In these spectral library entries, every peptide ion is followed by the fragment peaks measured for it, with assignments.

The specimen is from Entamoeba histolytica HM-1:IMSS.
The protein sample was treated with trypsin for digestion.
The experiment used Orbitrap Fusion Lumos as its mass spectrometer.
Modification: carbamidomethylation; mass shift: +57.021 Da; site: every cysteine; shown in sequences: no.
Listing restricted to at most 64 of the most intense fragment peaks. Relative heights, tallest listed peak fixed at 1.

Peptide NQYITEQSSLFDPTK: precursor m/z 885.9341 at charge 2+
175.119,0.020;
209.056,0.039;
226.082,0.144 = b2-NH3;
231.113,0.020;
243.109,0.457 = b2;
244.213,0.110;
248.161,0.022 = y2;
249.160,0.033;
267.116,0.057;
295.111,0.060;
300.203,0.046;
307.143,0.070;
344.107,0.050;
345.213,0.200 = y3;
361.151,0.027;
371.137,0.021;
389.145,0.058 = b3-NH3;
406.172,0.302 = b3;
430.230,0.035;
455.183,0.020;
460.241,0.068 = y4;
473.152,0.086;
474.155,0.113;
511.195,0.027;
512.201,0.031;
519.257,0.020 = b4;
541.245,0.020;
572.219,0.026;
573.222,0.051;
574.223,0.067;
591.255,0.054;
592.258,0.105;
607.309,0.053 = y5;
628.296,0.020;
655.252,0.067;
656.256,0.206;
706.281,0.027;
707.284,0.099;
720.393,0.027 = y6;
725.282,0.023;
737.259,0.022;
770.280,0.031;
771.282,0.178;
773.319,0.066;
795.289,0.025;
804.300,0.102;
805.288,0.038;
807.428,0.046 = y7;
821.309,0.116;
822.311,1.000;
868.298,0.147;
869.284,0.063;
894.456,0.083 = y8;
908.397,0.020;
1005.490,0.036 = y9-NH3;
1022.515,0.064 = y9;
1146.488,0.036;
1147.489,0.067;
1151.556,0.074 = y10;
1252.605,0.261 = y11;
1260.578,0.028;
1365.689,0.116 = y12;
1476.648,0.025;
1528.753,0.111 = y13
Est. probability: 99%

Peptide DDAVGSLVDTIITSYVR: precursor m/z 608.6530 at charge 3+
158.093,0.036 = y1-NH3;
169.200,0.027;
171.113,0.029 = internal AV;
175.119,0.183 = y1;
185.055,0.117;
185.165,0.033;
187.071,0.030 = internal DA;
187.144,0.115 = internal TI-CO;
189.087,0.043 = internal TS;
199.181,0.067;
201.124,0.043 = internal SL;
203.066,0.128 = a2;
215.139,0.086 = internal TI;
217.082,0.050 = internal DT;
221.085,0.088;
225.043,0.056;
231.061,0.600 = b2;
239.095,0.084;
240.134,0.224 = internal GSL-H2O;
244.130,0.028 = internal VGS;
244.213,0.069;
257.161,0.059 = y2-NH3;
258.145,0.109 = internal GSL;
274.103,0.142 = a3;
274.188,0.048 = y2;
300.204,0.032;
302.098,0.714 = b3;
312.155,0.070;
329.158,0.037;
329.217,0.056;
352.151,0.034 = internal TSY;
355.071,0.052;
355.161,0.098;
357.214,0.084 = internal VGSL;
373.173,0.050 = a4;
401.167,0.114 = b4;
420.227,0.029 = y3-NH3;
429.235,0.030 = internal LVDT;
437.251,0.085 = y3;
469.232,0.030;
472.243,0.030;
507.255,0.042 = y4-NH3;
511.617,0.027;
524.281,0.345 = y4;
527.210,0.054 = b6-H2O;
537.263,0.035;
539.931,0.030;
555.277,0.038;
578.320,0.029;
582.308,0.033;
625.330,0.922 = y5;
640.296,0.065 = b7-H2O;
658.302,0.058 = b7;
668.364,0.045;
738.413,1.000 = y6;
757.367,0.060 = b8;
829.374,0.030;
851.496,0.153 = y7;
872.401,0.039 = b9;
952.545,0.127 = y8;
973.448,0.037 = b10;
1049.559,0.086 = y9-H2O;
1067.570,0.312 = y9;
1166.633,0.117 = y10
Est. probability: 99%